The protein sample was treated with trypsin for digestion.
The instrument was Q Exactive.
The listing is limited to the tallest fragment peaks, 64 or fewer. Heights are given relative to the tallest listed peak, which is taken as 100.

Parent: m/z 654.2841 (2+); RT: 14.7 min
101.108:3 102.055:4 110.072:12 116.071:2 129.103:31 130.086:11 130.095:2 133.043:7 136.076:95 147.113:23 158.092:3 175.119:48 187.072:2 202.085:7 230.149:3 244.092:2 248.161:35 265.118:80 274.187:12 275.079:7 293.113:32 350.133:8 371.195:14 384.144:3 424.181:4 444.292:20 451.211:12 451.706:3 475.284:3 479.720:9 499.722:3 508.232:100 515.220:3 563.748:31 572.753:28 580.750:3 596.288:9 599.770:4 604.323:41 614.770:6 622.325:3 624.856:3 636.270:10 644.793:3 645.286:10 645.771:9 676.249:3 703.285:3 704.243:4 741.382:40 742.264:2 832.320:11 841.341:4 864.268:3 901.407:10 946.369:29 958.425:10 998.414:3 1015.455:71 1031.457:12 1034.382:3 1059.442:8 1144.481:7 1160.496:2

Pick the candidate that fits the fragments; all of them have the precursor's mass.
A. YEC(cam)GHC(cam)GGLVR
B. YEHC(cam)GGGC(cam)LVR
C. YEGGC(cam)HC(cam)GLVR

C, sequence YEGGC(cam)HC(cam)GLVR. Matched b and y ions stand at 10 for A, 10 for B and 18 for C.

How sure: 0.99
Identified fragments: 175.119 [y1]; 274.187 [y2]; 444.292 [y4]; 604.323 [y5]; 741.382 [y6]; 371.195 [y6++]; 901.407 [y7]; 451.211 [y7++]; 958.425 [y8]; 479.720 [y8++]; 1015.455 [y9]; 508.232 [y9++]; 572.753 [y10++]; 293.113 [b2]; 350.133 [b3]; 704.243 [b6]; 864.268 [b7]; 1034.382 [b9]; 158.092 [y1-NH3]; 499.722 [y9-NH3++]; 563.748 [y10-H2O++]; 265.118 [a2]; 676.249 [a6]; 645.286 [precursor-H2O++]; 645.771 [precursor-NH3++]; 187.072 [internal EG]; 244.092 [internal EGG]; 275.079 [internal GGC(cam)]; 102.055 [Imm-E]; 110.072 [Imm-H]; 133.043 [Imm-C(cam)]; 136.076 [Imm-Y]
Probable second peptide in the scan: DRENMGENITK/2 at m/z 653.81, with 147.113 [y1]; 248.161 [y2]; 475.284 [y4]; 515.220 [b4]; 703.285 [b6]; 832.320 [b7]; 946.369 [b8]; 1160.496 [b10]